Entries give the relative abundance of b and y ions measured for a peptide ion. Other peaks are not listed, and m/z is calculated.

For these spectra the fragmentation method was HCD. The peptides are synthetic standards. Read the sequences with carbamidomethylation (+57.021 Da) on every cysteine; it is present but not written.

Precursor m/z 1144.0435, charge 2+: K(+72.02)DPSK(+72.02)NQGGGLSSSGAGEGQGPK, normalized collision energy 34
147.113; 7 [y1]
244.166; 50 [y2]
301.187; 89 [y3]
316.150; 56 [b2]
413.203; 13 [b3]
429.246; 20 [y4]
486.267; 100 [y5]
615.310; 12 [y6]
672.331; 61 [y7]
673.321; 43 [y16 2+]
700.351; 17 [b5]
743.368; 32 [y8]
800.390; 33 [y9]
887.422; 42 [y10]
974.454; 40 [y11]
1061.486; 78 [y12]
1174.570; 15 [y13]
1231.591; 27 [y14]
1288.613; 50 [y15]
1345.634; 90 [y16]
1473.693; 13 [y17]
1587.736; 18 [y18]

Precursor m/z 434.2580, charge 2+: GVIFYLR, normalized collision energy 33
157.097; 13 [b2]
175.119; 26 [y1]
270.181; 4 [b3]
288.203; 7 [y2]
299.671; 1 [y4 2+]
451.266; 47 [y3]
580.313; 1 [b5]
598.335; 100 [y4]
693.397; 1 [b6]
711.419; 58 [y5]

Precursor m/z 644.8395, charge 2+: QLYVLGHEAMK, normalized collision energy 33
147.113; 41 [y1]
242.150; 44 [b2]
278.153; 11 [y2]
336.660; 2 [y6 2+]
349.190; 19 [y3]
393.202; 10 [y7 2+]
405.213; 32 [b3]
442.737; 5 [y8 2+]
478.233; 22 [y4]
504.282; 4 [b4]
524.268; 6 [y9 2+]
615.292; 21 [y5]
617.366; 5 [b5]
672.313; 94 [y6]
785.397; 100 [y7]
884.466; 56 [y8]
940.489; 3 [b8]
1047.529; 89 [y9]
1142.566; 4 [b10]
1160.613; 5 [y10]

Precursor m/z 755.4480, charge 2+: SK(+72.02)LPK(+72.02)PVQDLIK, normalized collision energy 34
147.113; 13 [y1]
260.197; 5 [y2]
288.155; 100 [b2]
401.239; 33 [b3]
488.308; 5 [y4]
506.806; 3 [y8 2+]
555.332; 24 [y9 2+]
611.874; 3 [y10 2+]
616.366; 3 [y5]
812.488; 75 [y7]
1012.604; 9 [y8]
1109.656; 83 [y9]
1222.741; 17 [y10]

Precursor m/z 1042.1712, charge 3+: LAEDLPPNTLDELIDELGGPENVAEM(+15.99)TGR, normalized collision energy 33
175.119; 20 [y1]
185.128; 22 [b2]
232.140; 15 [y2]
314.171; 15 [b3]
333.188; 16 [y3]
429.198; 57 [b4]
480.223; 18 [y4]
542.282; 28 [b5]
560.259; 19 [y10 2+]
588.769; 7 [y11 2+]
609.266; 18 [y5]
680.303; 65 [y6]
779.372; 15 [y7]
893.415; 22 [y8]
951.478; 8 [b9]
1022.457; 9 [y9]
1064.562; 7 [b10]
1119.510; 37 [y10]
1176.531; 35 [y11]
1233.553; 100 [y12]
1292.116; 19 [y24 2+]
1308.632; 19 [b12]
1346.637; 15 [y13]
1421.716; 12 [b13]
1475.679; 8 [y14]
1590.706; 7 [y15]

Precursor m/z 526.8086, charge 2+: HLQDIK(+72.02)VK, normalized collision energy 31
147.113; 42 [y1]
246.181; 25 [y2]
251.150; 100 [b2]
379.209; 7 [b3]
401.737; 1 [y6 2+]
404.222; 5 [b6 2+]
446.297; 17 [y3]
453.756; 1 [b7 2+]
458.279; 1 [y7 2+]
494.236; 23 [b4]
559.381; 24 [y4]
607.320; 24 [b5]
674.408; 18 [y5]
802.467; 62 [y6]
807.436; 29 [b6]
906.504; 11 [b7]
915.551; 47 [y7]

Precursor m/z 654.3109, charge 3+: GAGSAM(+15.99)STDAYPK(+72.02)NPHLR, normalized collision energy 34
129.066; 6 [b2]
175.119; 11 [y1]
186.087; 6 [b3]
213.135; 2 [y3 2+]
261.661; 4 [y4 2+]
273.119; 4 [b4]
288.203; 5 [y2]
344.156; 2 [b5]
425.262; 4 [y3]
467.267; 36 [y7 2+]
522.315; 30 [y4]
548.799; 5 [y8 2+]
636.358; 21 [y5]
641.831; 2 [y10 2+]
735.870; 2 [y12 2+]
794.299; 3 [b9]
809.388; 2 [y13 2+]
836.474; 11 [y6]
865.336; 3 [b10]
916.933; 1 [y16 2+]
933.526; 100 [y7]
1028.399; 2 [b11]
1096.590; 10 [y8]
1167.627; 5 [y9]
1282.654; 2 [y10]
1470.734; 2 [y12]

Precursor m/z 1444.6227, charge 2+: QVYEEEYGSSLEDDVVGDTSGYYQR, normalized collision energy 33
175.119; 11 [y1]
303.178; 9 [y2]
466.241; 23 [y3]
629.304; 4 [y4]
686.326; 19 [y5]
773.358; 19 [y6]
874.405; 51 [y7]
989.432; 13 [y8]
1046.454; 100 [y9]
1145.522; 49 [y10]
1244.591; 14 [y11]
1359.618; 15 [y12]
1474.645; 16 [y13]
1603.687; 14 [y14]
1716.771; 7 [y15]
1803.803; 8 [y16]
1890.835; 4 [y17]
1947.857; 10 [y18]

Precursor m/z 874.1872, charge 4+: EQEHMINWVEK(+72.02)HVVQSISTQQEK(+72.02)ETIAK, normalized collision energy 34
147.113; 89 [y1]
218.150; 85 [y2]
331.234; 19 [y3]
432.282; 46 [y4]
534.732; 17 [b8 2+]
561.324; 35 [y5]
611.298; 16 [b14 3+]
655.250; 26 [b5]
761.440; 50 [y6]
768.334; 28 [b6]
817.375; 27 [b12 2+]
866.909; 59 [b13 2+]
882.377; 34 [b7]
890.483; 100 [y7]
916.443; 80 [b14 2+]
980.473; 45 [b15 2+]
1018.542; 88 [y8]
1023.989; 38 [b16 2+]
1068.457; 27 [b8]
1146.600; 35 [y9]
1296.568; 29 [b10]
1334.680; 69 [y11]